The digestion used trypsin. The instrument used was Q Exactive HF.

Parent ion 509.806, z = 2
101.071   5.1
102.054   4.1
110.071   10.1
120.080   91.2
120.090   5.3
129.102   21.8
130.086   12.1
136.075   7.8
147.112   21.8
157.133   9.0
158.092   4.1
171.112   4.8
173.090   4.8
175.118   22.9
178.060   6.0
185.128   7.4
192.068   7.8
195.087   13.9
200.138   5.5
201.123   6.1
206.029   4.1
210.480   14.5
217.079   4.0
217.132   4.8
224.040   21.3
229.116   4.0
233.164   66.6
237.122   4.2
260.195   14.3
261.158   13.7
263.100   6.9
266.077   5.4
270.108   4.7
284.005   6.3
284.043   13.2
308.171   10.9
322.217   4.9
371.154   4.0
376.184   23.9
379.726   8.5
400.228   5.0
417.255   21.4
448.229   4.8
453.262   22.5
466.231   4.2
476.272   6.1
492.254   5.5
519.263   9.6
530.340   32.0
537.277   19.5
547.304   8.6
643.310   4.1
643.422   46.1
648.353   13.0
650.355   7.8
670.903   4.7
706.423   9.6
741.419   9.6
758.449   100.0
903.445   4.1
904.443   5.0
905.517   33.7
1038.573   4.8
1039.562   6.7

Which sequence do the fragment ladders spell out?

Precursor at m/z 509.806 and 2+, hence neutral mass 1017.597 Da.

y series read C-terminus first; origin at water plus a proton (19.018):
y1 147.112: +128.094 = K
y2 260.195: +113.083 = L/I
y4 530.340: +270.145 = a gap that may be N + R (this step gives no order)
y5 643.422: +113.082 = L/I
y6 758.449: +115.027 = D
y7 905.517: +147.068 = F
Last y -> MH+ (whole peptide): 113.09 = L/I

Stepping through the b ions from the N-terminus, beginning from a proton (1.007):
b2 261.158: +260.151 = a gap that may be F + L/I (this step gives no order)
b3 376.184: +115.026 = D

These singly charged ions give only part of the sequence: LFDL[270.145 Da]LK. L is written for L/I.

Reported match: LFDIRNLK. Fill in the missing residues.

270.145: RN, 270.144 by calculation
The whole peptide comes to 1017.597 Da, against 1017.597 measured.

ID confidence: 98%
Fragment matches: 147.112 y1 | 260.195 y2 | 530.340 y4 | 643.422 y5 | 322.217 y5 2+ | 758.449 y6 | 379.726 y6 2+ | 905.517 y7 | 453.262 y7 2+ | 261.158 b2 | 376.184 b3 | 129.102 y1-H2O | 130.086 y1-NH3 | 741.419 y6-NH3 | 233.164 a2 | 201.123 internal DI-CO | 229.116 internal DI | 263.100 internal FD | 120.080 F immonium